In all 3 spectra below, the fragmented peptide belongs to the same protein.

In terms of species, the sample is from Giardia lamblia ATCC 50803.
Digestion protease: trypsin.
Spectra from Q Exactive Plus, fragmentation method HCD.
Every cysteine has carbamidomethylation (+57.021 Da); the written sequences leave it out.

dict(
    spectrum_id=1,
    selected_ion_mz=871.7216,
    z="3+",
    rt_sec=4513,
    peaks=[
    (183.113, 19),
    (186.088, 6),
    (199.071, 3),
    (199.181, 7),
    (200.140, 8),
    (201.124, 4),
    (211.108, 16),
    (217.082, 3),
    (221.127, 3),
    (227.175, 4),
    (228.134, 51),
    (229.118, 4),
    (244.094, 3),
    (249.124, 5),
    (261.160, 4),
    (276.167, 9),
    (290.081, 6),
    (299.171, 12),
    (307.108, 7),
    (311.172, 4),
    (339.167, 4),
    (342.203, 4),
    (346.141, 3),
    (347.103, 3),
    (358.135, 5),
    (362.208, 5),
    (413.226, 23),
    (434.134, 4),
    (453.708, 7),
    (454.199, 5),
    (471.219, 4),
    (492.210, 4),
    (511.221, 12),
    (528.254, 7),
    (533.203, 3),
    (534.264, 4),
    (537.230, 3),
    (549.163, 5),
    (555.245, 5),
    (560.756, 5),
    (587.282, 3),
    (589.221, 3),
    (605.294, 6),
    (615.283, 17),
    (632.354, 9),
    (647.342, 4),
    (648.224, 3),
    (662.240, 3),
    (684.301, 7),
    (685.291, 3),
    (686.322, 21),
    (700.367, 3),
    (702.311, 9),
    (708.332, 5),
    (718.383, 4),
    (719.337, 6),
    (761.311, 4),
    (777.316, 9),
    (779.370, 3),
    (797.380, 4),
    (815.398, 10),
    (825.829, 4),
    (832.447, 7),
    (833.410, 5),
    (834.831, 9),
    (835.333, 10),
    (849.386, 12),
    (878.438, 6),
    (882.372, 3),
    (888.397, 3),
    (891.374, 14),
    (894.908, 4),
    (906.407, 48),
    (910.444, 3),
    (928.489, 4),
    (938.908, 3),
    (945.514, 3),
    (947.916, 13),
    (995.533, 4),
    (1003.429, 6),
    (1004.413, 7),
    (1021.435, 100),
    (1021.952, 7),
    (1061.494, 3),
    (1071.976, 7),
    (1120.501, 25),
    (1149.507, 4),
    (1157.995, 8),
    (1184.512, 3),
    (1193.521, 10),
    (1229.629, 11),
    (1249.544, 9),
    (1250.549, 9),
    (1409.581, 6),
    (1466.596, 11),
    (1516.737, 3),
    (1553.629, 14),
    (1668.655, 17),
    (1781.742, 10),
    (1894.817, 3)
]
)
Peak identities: 276.167 -> y2+ +TR; 413.226 -> y3+ +H; 528.254 -> y4+ +D; 615.283 -> y5+ +S; 686.322 -> y6+ +A; 849.386 -> y7+ +Y; 906.407 -> y8+ +G; 453.708 -> y8++; 1021.435 -> y9+ +N(+0.98); 511.221 -> y9++; 1120.501 -> y10+ +V; 560.756 -> y10++; 1249.544 -> y11+ +E; 1409.581 -> y12+ +C; 1466.596 -> y13+ +G; 1553.629 -> y14+ +S; 777.316 -> y14++; 1668.655 -> y15+ +D; 834.831 -> y15++; 1781.742 -> y16+ +L; 891.374 -> y16++; 1894.817 -> y17+ +L; 947.916 -> y17++; 1071.976 -> y19++ +TF; 1157.995 -> y21++ +GD; 1193.521 -> y22++ +A; 1250.549 -> y23++ +N; 228.134 -> b2+ +LN; 299.171 -> b3+ +A; 471.219 -> b5+ +GD; 719.337 -> b7+ +TF; 888.397 -> y8-H2O+; 1003.429 -> y9-H2O+; 1004.413 -> y9-NH3+; 825.829 -> y15-H2O++; 882.372 -> y16-H2O++; 938.908 -> y17-H2O++; 1184.512 -> y22-H2O++; 211.108 -> b2-NH3+; 339.167 -> b4-NH3+; 555.245 -> b6-NH3+; 702.311 -> b7-NH3+; 815.398 -> b8-NH3+; 200.140 -> a2+; 186.088 -> int NA; 199.071 -> int DT-H2O; 199.181 -> int LL-CO; 201.124 -> int LD-CO; 217.082 -> int DT; 221.127 -> int TF-CO; 227.175 -> int LL; 229.118 -> int LD; 244.094 -> int AGD; 249.124 -> int TF; 261.160 -> int FL; 290.081 -> int CE; 342.203 -> int LLD; 347.103 -> int GCE; 358.135 -> int NAGD; 362.208 -> int TFL; 434.134 -> int SGCE; 835.333 -> y15++ isotope
Peptide matches:
- LNAGDTFLLDSGCEVN(+0.98)GYASDHTR (confident, 99%)

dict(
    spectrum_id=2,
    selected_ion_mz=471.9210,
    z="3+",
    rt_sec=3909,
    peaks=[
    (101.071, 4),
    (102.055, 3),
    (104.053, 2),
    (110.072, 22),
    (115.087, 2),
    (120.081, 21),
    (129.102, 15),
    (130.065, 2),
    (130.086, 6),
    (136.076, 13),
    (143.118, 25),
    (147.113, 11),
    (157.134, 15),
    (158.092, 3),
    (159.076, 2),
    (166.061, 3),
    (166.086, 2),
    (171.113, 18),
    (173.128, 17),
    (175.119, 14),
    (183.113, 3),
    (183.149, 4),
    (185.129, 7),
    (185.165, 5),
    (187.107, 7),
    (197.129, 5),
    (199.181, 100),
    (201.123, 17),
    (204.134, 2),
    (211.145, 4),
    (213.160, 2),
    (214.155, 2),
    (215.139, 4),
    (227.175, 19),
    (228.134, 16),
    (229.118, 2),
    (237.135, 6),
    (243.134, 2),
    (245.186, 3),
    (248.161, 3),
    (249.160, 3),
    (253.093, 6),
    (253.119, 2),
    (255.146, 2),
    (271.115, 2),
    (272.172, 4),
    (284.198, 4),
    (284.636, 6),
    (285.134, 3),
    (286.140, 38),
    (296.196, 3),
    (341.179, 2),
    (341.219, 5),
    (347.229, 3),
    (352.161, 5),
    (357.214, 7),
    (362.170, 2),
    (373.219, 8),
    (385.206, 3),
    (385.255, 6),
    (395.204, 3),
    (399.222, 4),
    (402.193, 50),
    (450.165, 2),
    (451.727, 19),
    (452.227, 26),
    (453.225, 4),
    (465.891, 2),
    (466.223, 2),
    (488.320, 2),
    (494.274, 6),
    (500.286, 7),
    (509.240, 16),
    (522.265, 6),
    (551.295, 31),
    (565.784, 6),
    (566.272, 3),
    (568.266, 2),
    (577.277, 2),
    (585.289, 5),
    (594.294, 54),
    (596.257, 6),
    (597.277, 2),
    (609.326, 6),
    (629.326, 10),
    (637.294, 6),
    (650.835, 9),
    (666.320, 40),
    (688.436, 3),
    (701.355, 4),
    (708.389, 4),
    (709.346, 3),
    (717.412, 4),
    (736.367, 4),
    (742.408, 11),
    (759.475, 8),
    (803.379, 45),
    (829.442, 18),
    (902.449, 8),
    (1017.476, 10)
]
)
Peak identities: 175.119 -> y1+ +R; 395.204 -> y3+ +GY; 452.227 -> y4+ +G; 551.295 -> y5+ +V; 666.320 -> y6+ +D; 803.379 -> y7+ +H; 402.193 -> y7++; 902.449 -> y8+ +V; 451.727 -> y8++; 1017.476 -> y9+ +D; 509.240 -> y9++; 565.784 -> y10++ +L; 594.294 -> y11++ +G; 650.835 -> y12++ +I; 227.175 -> b2+ +LI; 284.198 -> b3+ +G; 158.092 -> y1-NH3+; 585.289 -> y11-H2O++; 199.181 -> a2+; 143.118 -> int IG-CO; 171.113 -> int IG; 201.123 -> int LD-CO; 229.118 -> int LD; 237.135 -> int VH; 253.093 -> int HD; 286.140 -> int GLD; 352.161 -> int DVH; 385.206 -> int GLDV; 399.222 -> int IGLD; 110.072 -> H immonium; 136.076 -> Y immonium
Peptide matches:
- LIGLDVHDVGGYR (confident, 99%)

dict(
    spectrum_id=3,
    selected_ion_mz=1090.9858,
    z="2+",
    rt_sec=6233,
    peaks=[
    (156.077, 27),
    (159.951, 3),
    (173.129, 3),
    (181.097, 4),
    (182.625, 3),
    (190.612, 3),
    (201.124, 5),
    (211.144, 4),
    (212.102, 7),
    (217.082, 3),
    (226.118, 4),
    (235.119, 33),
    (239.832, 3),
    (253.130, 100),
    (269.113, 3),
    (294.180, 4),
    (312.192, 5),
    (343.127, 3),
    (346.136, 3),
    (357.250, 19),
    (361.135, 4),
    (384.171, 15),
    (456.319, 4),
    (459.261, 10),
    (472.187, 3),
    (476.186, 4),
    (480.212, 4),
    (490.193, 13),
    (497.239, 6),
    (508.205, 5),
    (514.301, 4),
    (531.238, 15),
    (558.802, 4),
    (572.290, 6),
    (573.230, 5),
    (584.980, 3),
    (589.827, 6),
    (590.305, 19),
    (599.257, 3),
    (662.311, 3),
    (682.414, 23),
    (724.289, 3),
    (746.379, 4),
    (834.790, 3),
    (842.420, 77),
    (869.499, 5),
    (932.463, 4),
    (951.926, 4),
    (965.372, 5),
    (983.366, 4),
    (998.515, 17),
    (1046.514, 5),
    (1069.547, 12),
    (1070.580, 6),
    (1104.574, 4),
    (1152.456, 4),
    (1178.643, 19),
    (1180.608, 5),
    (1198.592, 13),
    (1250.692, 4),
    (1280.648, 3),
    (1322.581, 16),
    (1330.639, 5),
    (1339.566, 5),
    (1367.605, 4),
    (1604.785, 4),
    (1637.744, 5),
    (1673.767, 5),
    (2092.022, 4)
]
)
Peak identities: 156.077 -> y1+ +H; 253.130 -> y2+ +P; 384.171 -> y3+ +M; 531.238 -> y4+ +F; 842.420 -> y7+ +PTI; 998.515 -> y9+ +GV; 1069.547 -> y10+ +A; 1198.592 -> y11+ +E; 1673.767 -> y15+; 217.082 -> b2+ +SE; 361.135 -> b4+ +GS; 508.205 -> b5+ +F; 983.366 -> b9+; 235.119 -> y2-H2O+; 343.127 -> b4-H2O+; 490.193 -> b5-H2O+; 965.372 -> b9-H2O+; 480.212 -> a5+; 294.180 -> int PTI-H2O; 312.192 -> int PTI; 459.261 -> int PTIF; 590.305 -> int PTIFM
Peptide matches:
- SEGSFTDQMEAGVPTIFMPH (confident, 99%)

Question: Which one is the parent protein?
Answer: Xaa-Pro dipeptidase (GL50803_0017327, A8BK79, Giardia intestinalis).

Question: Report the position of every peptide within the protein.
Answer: LNAGDTFLLDSGCEVNGYASDHTR (224-247), SEGSFTDQMEAGVPTIFMPH (306-325), LIGLDVHDVGGYR (330-342).

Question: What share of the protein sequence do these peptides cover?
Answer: 57 of the 444 residues, or 13%.